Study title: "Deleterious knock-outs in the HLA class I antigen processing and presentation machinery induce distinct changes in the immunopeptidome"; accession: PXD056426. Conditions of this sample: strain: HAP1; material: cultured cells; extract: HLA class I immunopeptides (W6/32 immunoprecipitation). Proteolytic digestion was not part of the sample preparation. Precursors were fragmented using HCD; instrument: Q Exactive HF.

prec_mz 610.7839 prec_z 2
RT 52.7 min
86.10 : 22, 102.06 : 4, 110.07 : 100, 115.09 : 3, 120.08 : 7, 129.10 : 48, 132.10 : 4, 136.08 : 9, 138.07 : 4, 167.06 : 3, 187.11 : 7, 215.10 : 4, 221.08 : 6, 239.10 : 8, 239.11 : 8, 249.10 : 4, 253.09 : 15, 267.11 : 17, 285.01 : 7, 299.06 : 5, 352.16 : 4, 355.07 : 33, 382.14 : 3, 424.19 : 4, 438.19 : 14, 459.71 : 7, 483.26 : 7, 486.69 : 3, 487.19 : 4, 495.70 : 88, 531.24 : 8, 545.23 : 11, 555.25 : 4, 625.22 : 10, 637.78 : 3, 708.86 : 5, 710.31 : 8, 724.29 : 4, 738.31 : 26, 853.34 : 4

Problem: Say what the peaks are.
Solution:
86.10,L/I immonium
102.06,E immonium
110.07,H immonium
132.10,y1
187.11,internal DV-CO
215.10,internal DV
239.11,a2
249.10,b2-H2O
253.09,internal HD
267.11,b2
352.16,internal HDV
382.14,b3
438.19,b7(2+)
483.26,y4
486.69,b8-H2O(2+)
487.19,b8-NH3(2+)
495.70,b8(2+)
545.23,b9(2+)
625.22,b5
710.31,a6
738.31,b6

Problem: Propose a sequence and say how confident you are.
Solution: HEDENIHDVL (0.99)

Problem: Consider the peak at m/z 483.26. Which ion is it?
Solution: The ion observed at m/z 483.26 is y4. It represents the last 4 residues (HDVL), charge 1+.

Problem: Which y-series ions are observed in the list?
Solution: y1 and y4.